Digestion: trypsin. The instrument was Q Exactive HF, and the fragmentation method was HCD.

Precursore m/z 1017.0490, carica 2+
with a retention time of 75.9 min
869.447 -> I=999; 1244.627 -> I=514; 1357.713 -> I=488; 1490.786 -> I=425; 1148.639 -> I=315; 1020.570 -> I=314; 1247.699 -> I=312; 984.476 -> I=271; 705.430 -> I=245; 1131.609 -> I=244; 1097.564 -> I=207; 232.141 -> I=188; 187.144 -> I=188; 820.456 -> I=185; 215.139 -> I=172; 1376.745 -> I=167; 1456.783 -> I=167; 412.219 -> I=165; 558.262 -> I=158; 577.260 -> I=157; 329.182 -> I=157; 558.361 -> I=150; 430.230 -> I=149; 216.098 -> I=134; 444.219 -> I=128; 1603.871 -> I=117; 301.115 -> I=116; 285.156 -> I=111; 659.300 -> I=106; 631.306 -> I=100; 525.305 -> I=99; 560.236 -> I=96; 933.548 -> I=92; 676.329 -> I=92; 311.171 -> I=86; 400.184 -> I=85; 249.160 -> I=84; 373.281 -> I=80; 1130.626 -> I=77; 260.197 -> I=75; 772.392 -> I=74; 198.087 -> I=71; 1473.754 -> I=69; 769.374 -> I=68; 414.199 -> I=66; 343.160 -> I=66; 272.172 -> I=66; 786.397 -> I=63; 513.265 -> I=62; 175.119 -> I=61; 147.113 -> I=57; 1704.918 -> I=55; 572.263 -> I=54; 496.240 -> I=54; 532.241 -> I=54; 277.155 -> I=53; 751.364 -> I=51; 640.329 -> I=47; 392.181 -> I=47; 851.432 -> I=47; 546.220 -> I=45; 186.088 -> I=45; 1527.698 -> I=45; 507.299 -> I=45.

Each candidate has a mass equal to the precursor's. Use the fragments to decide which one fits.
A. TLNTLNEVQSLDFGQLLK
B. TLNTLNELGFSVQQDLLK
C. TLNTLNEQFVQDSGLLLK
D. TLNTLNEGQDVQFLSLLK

Candidate A, TLNTLNEVQSLDFGQLLK. b and y ion matches: 18 for A, 12 for B, 12 for C and 12 for D.

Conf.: confident
Peaks accounted for:
147.113,y1
186.088,GQ internal
187.144,a2
198.087,NT-H2O internal
215.139,b2
216.098,NT internal
260.197,y2
311.171,b3-H2O
329.182,b3
343.160,NEV internal
373.281,y3
412.219,b4-H2O
430.230,b4
525.305,b5-H2O
558.361,y5
640.329,b6-NH3
705.430,y6
769.374,b7-NH3
786.397,b7
820.456,y7
933.548,y8
1020.570,y9
1130.626,y10-H2O
1131.609,y10-NH3
1148.639,y10
1247.699,y11
1376.745,y12
1473.754,y13-NH3
1490.786,y13
1603.871,y14
1704.918,y15